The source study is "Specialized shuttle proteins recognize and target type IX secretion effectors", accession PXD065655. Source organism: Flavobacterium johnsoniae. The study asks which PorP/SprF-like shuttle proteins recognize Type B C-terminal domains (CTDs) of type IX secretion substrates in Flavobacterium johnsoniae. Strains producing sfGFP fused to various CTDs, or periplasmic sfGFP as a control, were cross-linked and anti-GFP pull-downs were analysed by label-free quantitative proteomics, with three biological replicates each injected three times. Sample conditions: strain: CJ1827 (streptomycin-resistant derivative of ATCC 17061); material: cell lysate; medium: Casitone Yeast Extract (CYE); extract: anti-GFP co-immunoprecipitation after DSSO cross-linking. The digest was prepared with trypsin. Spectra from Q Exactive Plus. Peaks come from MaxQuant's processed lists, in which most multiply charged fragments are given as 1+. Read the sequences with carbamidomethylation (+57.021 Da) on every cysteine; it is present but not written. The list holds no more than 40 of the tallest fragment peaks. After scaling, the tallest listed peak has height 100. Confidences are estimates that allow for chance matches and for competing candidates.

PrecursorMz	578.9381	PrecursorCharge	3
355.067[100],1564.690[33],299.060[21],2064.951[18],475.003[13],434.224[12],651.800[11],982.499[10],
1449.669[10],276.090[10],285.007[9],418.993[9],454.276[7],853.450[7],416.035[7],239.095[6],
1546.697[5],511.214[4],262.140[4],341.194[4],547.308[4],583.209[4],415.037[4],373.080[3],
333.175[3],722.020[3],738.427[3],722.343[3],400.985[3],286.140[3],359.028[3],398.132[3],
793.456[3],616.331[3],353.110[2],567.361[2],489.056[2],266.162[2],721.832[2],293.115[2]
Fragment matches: no assignments
Proposed peptides: not identified
Measured neutral mass: 1733.792 Da